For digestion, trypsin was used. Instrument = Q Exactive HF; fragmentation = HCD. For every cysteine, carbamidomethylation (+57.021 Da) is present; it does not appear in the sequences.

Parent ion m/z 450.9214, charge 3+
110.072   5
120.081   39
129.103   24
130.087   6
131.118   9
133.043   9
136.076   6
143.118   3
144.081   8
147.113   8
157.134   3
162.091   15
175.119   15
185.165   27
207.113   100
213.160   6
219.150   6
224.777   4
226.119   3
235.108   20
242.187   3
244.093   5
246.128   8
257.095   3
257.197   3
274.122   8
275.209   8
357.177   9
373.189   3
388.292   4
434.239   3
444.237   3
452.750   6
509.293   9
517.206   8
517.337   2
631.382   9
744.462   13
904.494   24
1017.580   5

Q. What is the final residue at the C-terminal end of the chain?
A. Lysine (K).

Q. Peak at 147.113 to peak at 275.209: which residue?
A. A difference of 128.096 is observed; it matches lysine (K), residue mass 128.095.

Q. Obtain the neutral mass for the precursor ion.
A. 1349.742 Da. Working: subtract the proton mass 1.00728 from the m/z, then multiply by 3.

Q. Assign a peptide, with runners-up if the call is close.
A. SFVLCLNEIKK
Estimated probability: 99%
Alternative assignments: n/a

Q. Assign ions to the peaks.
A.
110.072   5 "?"
120.081   39 "immonium F"
129.103   24 "y(1)-H2O"
130.087   6 "y(1)-NH3"
131.118   9 "?"
133.043   9 "immonium C(cam)"
136.076   6 "?"
143.118   3 "?"
144.081   8 "?"
147.113   8 "y(1)"
157.134   3 "?"
162.091   15 "?"
175.119   15 "?"
185.165   27 "internal VL-CO"
207.113   100 "a(2)"
213.160   6 "internal VL"
219.150   6 "?"
224.777   4 "?"
226.119   3 "?"
235.108   20 "b(2)"
242.187   3 "internal IK"
244.093   5 "internal NE"
246.128   8 "internal LC-CO"
257.095   3 "?"
257.197   3 "y(2)-H2O"
274.122   8 "internal LC"
275.209   8 "y(2)"
357.177   9 "internal LNE"
373.189   3 "internal VLC"
388.292   4 "y(3)"
434.239   3 "?"
444.237   3 "y(7)-NH3 2+"
452.750   6 "y(7) 2+"
509.293   9 "y(8) 2+"
517.206   8 "internal CLNE"
517.337   2 "y(4)"
631.382   9 "y(5)"
744.462   13 "y(6)"
904.494   24 "y(7)"
1017.580   5 "y(8)"

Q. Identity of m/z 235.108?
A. m/z 235.108 corresponds to b(2), i.e. the first 2 residues (SF), charge 1+.

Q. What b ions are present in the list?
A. b2.

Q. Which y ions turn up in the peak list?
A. y1, y2, y3, y4, y5, y6, y7 and y8.